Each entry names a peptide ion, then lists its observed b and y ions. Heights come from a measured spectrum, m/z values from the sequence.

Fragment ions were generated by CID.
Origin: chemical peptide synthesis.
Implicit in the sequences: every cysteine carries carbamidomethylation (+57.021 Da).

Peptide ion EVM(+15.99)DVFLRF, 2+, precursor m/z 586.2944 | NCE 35
166.09 2 y1
229.12 3 b2
322.19 55 y2
376.15 5 b3
435.27 100 y3
472.24 16 y7^2
491.18 4 b4
503.75 46 b8^2
521.77 2 y8^2
582.34 3 y4
590.25 9 b5
681.41 10 y5
737.32 6 b6
796.44 27 y6
850.40 8 b7
943.47 12 y7
1006.50 5 b8

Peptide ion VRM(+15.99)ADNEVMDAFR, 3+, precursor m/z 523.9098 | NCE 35
320.15 13 y5^2
322.19 4 y2
352.16 3 b6^2
369.68 15 y6^2
393.22 7 y3
403.21 3 b3
416.68 32 b7^2
434.21 3 y7^2
466.22 100 b8^2
474.25 1 b4
491.23 4 y8^2
508.25 33 y4
531.74 3 b9^2
589.28 12 b5
624.77 5 b11^2
639.29 84 y5
698.31 3 b12^2
703.32 3 b6
738.36 14 y6
832.36 19 b7
931.43 8 b8

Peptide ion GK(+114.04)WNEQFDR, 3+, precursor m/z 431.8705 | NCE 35
175.12 24 y1
219.11 9 y3^2
243.63 7 b3^2
283.14 28 y4^2
290.15 38 y2
300.17 49 b2
347.66 25 y5^2
365.17 70 b5^2
404.68 32 y6^2
437.21 100 y3
486.25 24 b3
497.72 91 y7^2
502.73 13 b7^2
560.25 6 b8^2
565.27 65 y4
600.29 14 b4
618.79 3 y8^2
694.32 7 y5
729.33 13 b5
857.39 2 b6

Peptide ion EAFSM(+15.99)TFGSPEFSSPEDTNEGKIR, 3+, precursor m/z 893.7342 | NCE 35
348.16 1 b3
409.23 2 y7^2
473.32 2 y4
579.79 12 y10^2
582.22 2 b5
623.31 8 y11^2
666.82 9 y12^2
683.27 2 b6
716.40 1 y6
740.36 11 y13^2
817.45 4 y7
830.34 7 b7
853.41 73 y15^2
925.43 100 y17^2
932.48 2 y8
974.39 3 b9
998.97 53 y18^2
1049.49 59 y19^2
1061.52 2 y9
1123.01 16 y20^2
1158.57 9 y10
1166.52 22 y21^2
1240.06 6 y22^2
1245.61 2 y11